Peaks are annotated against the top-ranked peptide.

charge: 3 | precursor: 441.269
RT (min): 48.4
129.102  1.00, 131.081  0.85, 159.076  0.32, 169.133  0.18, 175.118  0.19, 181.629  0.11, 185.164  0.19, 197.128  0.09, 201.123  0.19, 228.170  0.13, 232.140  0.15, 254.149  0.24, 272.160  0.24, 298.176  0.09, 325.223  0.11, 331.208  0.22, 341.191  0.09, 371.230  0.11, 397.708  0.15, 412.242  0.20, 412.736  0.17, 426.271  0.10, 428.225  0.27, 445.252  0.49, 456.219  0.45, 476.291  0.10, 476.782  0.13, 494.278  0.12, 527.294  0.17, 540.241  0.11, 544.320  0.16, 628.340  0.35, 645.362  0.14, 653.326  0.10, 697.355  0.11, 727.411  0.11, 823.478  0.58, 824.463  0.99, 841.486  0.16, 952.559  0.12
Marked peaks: none made
Shortlist: not identified
Precursor neutral mass: 1320.785 Da

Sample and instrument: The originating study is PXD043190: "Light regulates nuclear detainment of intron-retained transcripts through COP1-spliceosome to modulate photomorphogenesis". Derived from Arabidopsis thaliana. The digestion used trypsin. Instrument: Orbitrap Fusion, HCD.